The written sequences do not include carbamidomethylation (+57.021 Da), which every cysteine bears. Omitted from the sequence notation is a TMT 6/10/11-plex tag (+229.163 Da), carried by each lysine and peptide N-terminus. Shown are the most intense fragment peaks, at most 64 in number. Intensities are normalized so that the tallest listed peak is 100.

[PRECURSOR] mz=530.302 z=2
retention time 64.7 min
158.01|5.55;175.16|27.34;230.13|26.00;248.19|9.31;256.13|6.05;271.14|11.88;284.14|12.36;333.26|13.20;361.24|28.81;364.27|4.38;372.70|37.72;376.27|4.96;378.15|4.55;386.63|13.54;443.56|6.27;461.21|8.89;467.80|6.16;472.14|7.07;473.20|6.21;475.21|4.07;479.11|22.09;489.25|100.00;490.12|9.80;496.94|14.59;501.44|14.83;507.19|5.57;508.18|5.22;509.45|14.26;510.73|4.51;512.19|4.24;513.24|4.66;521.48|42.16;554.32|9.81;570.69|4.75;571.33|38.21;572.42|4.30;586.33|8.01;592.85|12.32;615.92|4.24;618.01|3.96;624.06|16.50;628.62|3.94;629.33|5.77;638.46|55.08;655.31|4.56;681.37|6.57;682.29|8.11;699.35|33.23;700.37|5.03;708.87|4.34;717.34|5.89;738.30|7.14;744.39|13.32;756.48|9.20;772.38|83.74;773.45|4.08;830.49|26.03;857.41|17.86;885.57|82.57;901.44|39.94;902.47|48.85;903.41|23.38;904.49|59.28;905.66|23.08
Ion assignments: 175.16 -> y1, 571.33 -> y4, 699.35 -> y6, 489.25 -> b3, 586.33 -> b4, 885.57 -> b6, 158.01 -> y1-NH3, 554.32 -> y4-NH3, 333.26 -> a1, 461.21 -> a3, 361.24 -> y2 or b1, 521.48 -> prec-H2O 2+, 490.12 -> b3 isotope, 572.42 -> y4 isotope, 700.37 -> y6 isotope
Candidate: MAGPLWR
Probability: 98%
Modified residues: only the fixed ones
Molecular formula: C46[13C]4H79N12[15N]O10S
Calculated monoisotopic mass: 1058.5898 Da
Bond coverage: 4 of 6
From protein: Transmembrane protein 177 (TMEM177, Q53S58)
Protein's organism: Homo sapiens

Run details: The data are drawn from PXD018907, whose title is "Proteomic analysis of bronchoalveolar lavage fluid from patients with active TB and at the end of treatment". organism=Homo sapiens. Conditions of this sample: material: bronchoalveolar lavage fluid supernatant; mixed groups: active TB pretreatment and end of treatment in one TMT set; extract: albumin and IgG depleted, C18 StageTip fractionated peptides; fraction: fraction 7. The peptides come from proteins digested with trypsin. Instrument: Orbitrap Fusion Lumos (fragmentation by CID). Fragments were measured at unit resolution, so match them within 0.5 m/z.